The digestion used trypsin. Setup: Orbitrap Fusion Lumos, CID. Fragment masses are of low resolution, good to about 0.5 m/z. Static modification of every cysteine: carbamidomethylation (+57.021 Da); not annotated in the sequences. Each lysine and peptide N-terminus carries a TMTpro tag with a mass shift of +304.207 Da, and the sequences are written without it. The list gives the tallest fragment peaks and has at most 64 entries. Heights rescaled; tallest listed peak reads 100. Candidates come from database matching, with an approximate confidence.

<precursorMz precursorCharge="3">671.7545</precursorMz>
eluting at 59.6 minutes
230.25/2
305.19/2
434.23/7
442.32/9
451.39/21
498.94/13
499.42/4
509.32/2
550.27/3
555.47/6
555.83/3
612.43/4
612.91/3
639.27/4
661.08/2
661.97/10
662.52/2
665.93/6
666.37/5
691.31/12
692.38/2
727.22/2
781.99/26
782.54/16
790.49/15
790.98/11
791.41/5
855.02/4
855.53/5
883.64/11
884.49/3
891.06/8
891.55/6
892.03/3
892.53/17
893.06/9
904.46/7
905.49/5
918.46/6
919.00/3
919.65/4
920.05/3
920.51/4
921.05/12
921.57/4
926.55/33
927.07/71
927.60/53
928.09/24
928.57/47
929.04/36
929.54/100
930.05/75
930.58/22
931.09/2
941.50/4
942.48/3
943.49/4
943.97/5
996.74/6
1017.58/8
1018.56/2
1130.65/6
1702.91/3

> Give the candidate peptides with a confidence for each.
EQEVNILKK (confidence 0.99)

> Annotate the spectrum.
y1 451.39
y2 883.64
y3 996.74
y3^2 498.94
y4^2 555.47
y5^2 612.43
y6^2 661.97
y8^2 790.98
b1 434.23
b3 691.31
b5 904.46
b6 1017.58
b6^2 509.32
b7 1130.65
parent-18^3 665.93
b3 iso1 692.38
y2 iso1 884.49
b5 iso1 905.49
b6 iso1 1018.56

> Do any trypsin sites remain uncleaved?
The number of missed sites is 1: after K8.

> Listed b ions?
b1, b3, b5, b6 and b7.

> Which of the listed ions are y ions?
y1, y2, y3, y4, y5, y6 and y8.